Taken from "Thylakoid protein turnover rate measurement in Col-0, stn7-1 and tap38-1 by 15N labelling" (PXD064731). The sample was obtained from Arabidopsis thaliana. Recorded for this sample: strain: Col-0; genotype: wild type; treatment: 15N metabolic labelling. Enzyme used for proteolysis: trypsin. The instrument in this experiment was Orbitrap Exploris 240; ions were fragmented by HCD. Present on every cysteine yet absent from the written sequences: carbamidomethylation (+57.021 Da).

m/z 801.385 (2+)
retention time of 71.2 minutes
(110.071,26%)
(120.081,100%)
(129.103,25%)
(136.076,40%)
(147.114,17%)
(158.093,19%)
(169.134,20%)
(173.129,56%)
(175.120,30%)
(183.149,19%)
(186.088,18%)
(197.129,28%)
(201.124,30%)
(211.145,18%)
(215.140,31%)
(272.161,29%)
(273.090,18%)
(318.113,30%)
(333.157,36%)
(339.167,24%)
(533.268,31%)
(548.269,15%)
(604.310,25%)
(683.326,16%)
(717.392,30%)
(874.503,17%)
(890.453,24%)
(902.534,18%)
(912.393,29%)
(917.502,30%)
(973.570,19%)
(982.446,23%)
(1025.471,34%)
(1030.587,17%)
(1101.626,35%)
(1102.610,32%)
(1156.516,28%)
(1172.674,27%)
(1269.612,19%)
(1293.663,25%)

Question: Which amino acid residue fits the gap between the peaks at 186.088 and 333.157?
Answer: A difference of 147.069 is observed; it matches phenylalanine (F), residue mass 147.068.

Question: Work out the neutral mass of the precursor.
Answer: 1600.755 Da, which is the difference m/z − 1.00728 multiplied by 2.

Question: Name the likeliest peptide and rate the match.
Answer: NAFLMLFTCAEER
Posterior probability: 0.99

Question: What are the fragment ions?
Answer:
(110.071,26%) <?>
(120.081,100%) <immonium F>
(129.103,25%) <?>
(136.076,40%) <?>
(147.114,17%) <?>
(158.093,19%) <a2>
(169.134,20%) <?>
(173.129,56%) <?>
(175.120,30%) <y1>
(183.149,19%) <?>
(186.088,18%) <b2>
(197.129,28%) <?>
(201.124,30%) <?>
(211.145,18%) <?>
(215.140,31%) <?>
(272.161,29%) <?>
(273.090,18%) <?>
(318.113,30%) <?>
(333.157,36%) <b3>
(339.167,24%) <?>
(533.268,31%) <?>
(548.269,15%) <?>
(604.310,25%) <?>
(683.326,16%) <?>
(717.392,30%) <?>
(874.503,17%) <?>
(890.453,24%) <?>
(902.534,18%) <?>
(912.393,29%) <y7>
(917.502,30%) <?>
(973.570,19%) <?>
(982.446,23%) <?>
(1025.471,34%) <y8>
(1030.587,17%) <?>
(1101.626,35%) <?>
(1102.610,32%) <?>
(1156.516,28%) <y9>
(1172.674,27%) <?>
(1269.612,19%) <y10>
(1293.663,25%) <?>